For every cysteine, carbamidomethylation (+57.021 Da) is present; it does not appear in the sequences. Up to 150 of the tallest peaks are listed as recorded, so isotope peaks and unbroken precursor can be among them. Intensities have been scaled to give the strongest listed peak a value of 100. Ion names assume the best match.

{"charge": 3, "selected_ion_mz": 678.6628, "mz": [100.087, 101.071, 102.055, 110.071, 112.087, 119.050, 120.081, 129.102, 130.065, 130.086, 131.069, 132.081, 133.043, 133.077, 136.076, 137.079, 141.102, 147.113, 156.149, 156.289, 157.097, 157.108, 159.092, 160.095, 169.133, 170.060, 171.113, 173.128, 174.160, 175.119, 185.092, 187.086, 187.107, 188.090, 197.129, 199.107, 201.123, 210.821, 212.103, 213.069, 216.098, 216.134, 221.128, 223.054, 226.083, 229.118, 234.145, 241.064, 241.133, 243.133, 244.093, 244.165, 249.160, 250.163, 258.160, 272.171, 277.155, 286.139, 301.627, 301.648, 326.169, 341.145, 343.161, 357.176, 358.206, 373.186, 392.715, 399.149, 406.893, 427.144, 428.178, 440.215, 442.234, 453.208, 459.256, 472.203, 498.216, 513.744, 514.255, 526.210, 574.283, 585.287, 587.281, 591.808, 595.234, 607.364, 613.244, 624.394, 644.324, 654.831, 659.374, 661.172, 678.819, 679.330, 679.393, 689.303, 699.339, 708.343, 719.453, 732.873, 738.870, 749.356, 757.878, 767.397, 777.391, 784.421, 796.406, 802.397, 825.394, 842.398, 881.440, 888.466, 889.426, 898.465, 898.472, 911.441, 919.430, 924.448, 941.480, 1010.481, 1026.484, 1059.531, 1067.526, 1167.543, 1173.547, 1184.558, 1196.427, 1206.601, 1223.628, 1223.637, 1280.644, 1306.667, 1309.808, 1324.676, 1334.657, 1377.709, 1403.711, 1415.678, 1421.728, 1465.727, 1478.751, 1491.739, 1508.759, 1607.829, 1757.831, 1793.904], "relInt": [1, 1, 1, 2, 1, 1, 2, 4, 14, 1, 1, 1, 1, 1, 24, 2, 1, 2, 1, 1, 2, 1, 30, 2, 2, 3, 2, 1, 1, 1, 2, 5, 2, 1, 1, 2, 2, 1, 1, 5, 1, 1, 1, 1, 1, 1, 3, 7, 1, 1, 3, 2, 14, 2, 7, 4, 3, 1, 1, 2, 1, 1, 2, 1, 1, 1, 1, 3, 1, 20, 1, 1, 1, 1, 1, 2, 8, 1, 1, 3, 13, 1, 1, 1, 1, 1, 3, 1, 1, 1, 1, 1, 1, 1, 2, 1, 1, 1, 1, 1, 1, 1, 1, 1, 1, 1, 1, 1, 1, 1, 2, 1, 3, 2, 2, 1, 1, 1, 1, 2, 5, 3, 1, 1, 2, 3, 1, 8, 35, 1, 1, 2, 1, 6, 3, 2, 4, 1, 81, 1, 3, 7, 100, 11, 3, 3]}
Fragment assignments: imm(Y) = 136.076, a2 = 249.160, y5 = 574.283, y9 = 1026.484, y1-H2O = 129.102, y8 = 889.426, b2 = 277.155, y2 = 234.145, y15 = 1757.831, imm(F) = 120.081, y10 = 1173.547, imm(H) = 110.071, y1 = 147.113, a2 isotope = 250.163, imm(Y) isotope = 137.079, imm(E) = 102.055, b3-H2O = 373.186, y12 = 1415.678, y9++ = 513.744, y6 = 689.303, y13++ = 757.878, y12-H2O++ = 699.339, y1-NH3 = 130.086, y12++ = 708.343, y2-H2O = 216.134, y7 = 802.397, y10++ = 587.281
Proposed peptide: YLNEVELFHSIDPNESK - 0.90
PTMs: none | Chemical formula: C91H136N22O31 | Monoisotopic mass: 2032.9742 Da | Precursor error: -3.7 ppm | Matched intensity: 16% | Backbone bonds with an ion: 11 of 16 | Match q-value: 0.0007 | From protein: Prostaglandin E synthase 3 (ptges3.S, A0A8J0ULN7) | Location: 49-65 | Organism: Xenopus laevis | Neutral mass: 2032.967 Da

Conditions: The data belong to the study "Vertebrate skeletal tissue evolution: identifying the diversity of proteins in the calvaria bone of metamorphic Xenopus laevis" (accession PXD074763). The sample is from Xenopus laevis. Recorded for this sample: material: calvaria bone (frontoparietal); time: stage NF60 (metamorphic tadpole). The enzyme used for digestion was trypsin. These spectra were measured on Q Exactive HF-X. The software merged each recognised isotope cluster into one peak at charge 1.